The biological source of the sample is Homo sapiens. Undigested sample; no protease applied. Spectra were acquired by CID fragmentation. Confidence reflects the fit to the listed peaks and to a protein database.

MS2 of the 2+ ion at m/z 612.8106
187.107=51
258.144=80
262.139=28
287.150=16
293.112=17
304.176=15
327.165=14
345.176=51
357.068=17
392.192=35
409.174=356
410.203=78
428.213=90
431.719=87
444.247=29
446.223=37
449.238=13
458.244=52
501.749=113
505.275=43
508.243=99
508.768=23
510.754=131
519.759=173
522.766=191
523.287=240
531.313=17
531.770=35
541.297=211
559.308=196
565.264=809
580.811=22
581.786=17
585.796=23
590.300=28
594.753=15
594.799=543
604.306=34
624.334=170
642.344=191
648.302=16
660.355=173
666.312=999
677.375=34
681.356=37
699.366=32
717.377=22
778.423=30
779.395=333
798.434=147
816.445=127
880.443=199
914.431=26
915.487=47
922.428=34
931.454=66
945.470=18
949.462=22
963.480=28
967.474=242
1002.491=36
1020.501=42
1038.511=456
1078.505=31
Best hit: SVASTITGVM[Oxidation]DK (almost certain, 99%)
Elemental formula: C50H89N13O20S
Calculated monoisotopic mass: 1223.6068 Da
Mass error: -0.1 ppm
Share of listed intensity explained: 73%
Bond coverage: 10 of 11
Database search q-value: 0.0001
Protein: Perilipin-2 (PLIN2, Q99541)
Ion assignments: b_2 at 187.107; b_3 at 258.144; y_2 at 262.139; b_4-H2O at 327.165; b_4 at 345.176; y_3 at 409.174; b_5-H2O at 428.213; y_8-H2O++ at 431.719; y_4-CH4SO at 444.247; b_5 at 446.223; y_4 at 508.243; y_10-H2O++ at 510.754; y_10++ at 519.759; a_6 at 531.313; b_6-H2O at 541.297; b_6 at 559.308; y_5 at 565.264; p-CH4SO++ at 580.811; b_7-H2O at 642.344; y_6-H2O at 648.302; b_7 at 660.355; y_6 at 666.312; b_8-H2O at 699.366; b_8 at 717.377; y_7 at 779.395; b_9-H2O at 798.434; b_9 at 816.445; y_8 at 880.443; b_10-H2O at 945.470; y_9-H2O at 949.462; b_10 at 963.480; y_9 at 967.474; y_10-H2O at 1020.501; y_10 at 1038.511; b_11 at 1078.505